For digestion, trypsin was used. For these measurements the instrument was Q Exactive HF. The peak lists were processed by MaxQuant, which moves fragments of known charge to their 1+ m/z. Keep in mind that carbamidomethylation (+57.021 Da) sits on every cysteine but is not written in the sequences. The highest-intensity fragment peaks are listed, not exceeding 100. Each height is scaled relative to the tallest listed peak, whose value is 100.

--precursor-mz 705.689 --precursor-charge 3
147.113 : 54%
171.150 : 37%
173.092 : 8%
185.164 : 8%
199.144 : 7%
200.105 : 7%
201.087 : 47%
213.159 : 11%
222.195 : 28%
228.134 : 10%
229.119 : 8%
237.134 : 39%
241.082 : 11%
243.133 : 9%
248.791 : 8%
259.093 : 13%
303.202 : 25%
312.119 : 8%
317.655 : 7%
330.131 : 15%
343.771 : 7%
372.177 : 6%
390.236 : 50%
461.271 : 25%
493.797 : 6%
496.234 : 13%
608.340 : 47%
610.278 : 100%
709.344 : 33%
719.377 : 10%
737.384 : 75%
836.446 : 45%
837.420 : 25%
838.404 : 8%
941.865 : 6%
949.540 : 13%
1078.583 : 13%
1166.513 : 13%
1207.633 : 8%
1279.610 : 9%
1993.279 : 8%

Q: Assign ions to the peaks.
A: 147.113 y1, 303.202 y3, 390.236 y4, 461.271 y5, 608.340 y6, 737.384 y7, 836.446 y8, 949.540 y9, 1078.583 y10, 1207.633 y11, 237.134 b2, 496.234 b5, 610.278 b6, 709.344 b7, 1166.513 b11, 1279.610 b12, 719.377 y7-H2O, 173.092 internal-AE-CO, 185.164 internal-LV-CO, 200.105 internal-QA, 201.087 internal-AE, 213.159 internal-LV, 228.134 internal-VQ, 229.119 internal-VE, 241.082 internal-EE-H2O, 243.133 internal-EL, 259.093 internal-EE, 312.119 internal-AEE-H2O, 330.131 internal-AEE, 372.177 internal-EEL

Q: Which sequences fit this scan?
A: VHGMANVQAEELVEFASGVK [high]

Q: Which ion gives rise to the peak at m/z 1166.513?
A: m/z 1166.513, ion b11, the first 11 residues (VHGMANVQAEE), charge 1+.